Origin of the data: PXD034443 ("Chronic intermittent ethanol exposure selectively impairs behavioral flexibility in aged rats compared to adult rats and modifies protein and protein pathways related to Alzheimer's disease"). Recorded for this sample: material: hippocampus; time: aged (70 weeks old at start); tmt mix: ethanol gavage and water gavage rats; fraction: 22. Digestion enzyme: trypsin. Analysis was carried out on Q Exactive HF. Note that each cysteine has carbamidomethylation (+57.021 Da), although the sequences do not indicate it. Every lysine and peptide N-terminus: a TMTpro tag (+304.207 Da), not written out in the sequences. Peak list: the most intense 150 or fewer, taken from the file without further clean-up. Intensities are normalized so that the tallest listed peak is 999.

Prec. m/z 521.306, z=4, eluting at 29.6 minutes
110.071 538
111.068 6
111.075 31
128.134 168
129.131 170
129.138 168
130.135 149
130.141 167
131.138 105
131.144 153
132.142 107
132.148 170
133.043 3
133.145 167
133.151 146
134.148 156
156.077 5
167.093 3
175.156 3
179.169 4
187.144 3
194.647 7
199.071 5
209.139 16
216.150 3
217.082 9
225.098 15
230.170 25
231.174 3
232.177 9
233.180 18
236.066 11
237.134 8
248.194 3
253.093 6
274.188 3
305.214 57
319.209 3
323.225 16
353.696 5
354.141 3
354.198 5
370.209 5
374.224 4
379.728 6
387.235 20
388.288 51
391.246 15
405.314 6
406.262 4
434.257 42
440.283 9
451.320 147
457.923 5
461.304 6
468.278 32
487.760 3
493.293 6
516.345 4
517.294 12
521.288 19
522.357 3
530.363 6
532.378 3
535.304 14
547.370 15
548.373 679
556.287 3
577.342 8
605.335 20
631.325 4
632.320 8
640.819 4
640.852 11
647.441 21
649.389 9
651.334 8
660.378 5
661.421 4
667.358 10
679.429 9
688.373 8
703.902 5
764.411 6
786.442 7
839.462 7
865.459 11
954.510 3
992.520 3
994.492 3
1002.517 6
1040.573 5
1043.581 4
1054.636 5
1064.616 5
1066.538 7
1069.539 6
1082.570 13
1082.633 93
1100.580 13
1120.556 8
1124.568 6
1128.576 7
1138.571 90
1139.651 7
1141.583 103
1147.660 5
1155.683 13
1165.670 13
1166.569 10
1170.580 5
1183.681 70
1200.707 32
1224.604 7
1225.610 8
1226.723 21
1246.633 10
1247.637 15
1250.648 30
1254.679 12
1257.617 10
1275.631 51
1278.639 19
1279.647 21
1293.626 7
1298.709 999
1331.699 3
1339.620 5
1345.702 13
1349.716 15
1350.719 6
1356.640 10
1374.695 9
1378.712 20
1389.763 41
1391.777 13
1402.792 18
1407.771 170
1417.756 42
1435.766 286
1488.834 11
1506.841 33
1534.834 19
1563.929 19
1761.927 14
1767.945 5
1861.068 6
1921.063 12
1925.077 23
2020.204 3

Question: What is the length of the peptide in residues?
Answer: The peptide is 10 residues long.

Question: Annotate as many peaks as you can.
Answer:
451.32 → y1
548.37 → y2
647.44 → y3
434.26 → b1
535.30 → b2
1082.63 → b4
1183.68 → b5
1298.71 → b6
1435.77 → b7
1534.83 → b8
530.36 → y2-H2O
517.29 → b2-H2O
632.32 → b3-H2O
1064.62 → b4-H2O
1165.67 → b5-H2O
640.85 → b6-H2O 2+
1417.76 → b7-H2O
406.26 → a1
1054.64 → a4
1155.68 → a5
1407.77 → a7
1506.84 → a8
199.07 → internal-TD-H2O
209.14 → internal-HV-CO
217.08 → internal-TD
225.10 → internal-N[Deamidated]H-CO
237.13 → internal-HV
253.09 → internal-N[Deamidated]H
354.14 → internal-TN[Deamidated]H
764.41 → internal-DKTN[Deamidated]
786.44 → internal-KTN[Deamidated]H
110.07 → imm. H
305.21 → tag ion
128.13 → reporter ion
129.13 → reporter ion
129.14 → reporter ion
130.14 → reporter ion
130.14 → reporter ion
131.14 → reporter ion
131.14 → reporter ion
132.14 → reporter ion
132.15 → reporter ion
133.15 → reporter ion
133.15 → reporter ion
134.15 → reporter ion
111.08 → imm. H iso1

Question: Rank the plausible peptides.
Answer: ETDKTN[Deamidated]HVPK
Confidence: very high
Other candidates: -

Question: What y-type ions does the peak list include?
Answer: y1, y2 and y3.

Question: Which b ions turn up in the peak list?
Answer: b1, b2, b4, b5, b6, b7 and b8.

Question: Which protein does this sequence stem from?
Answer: Liprin-alpha-3 (Ppfia3, Q91Z79), residues 686 to 695 (shared; other genes: 1).

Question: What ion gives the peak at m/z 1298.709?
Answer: m/z 1298.709 is b6: the first 6 residues (ETDKTN), charge 1+.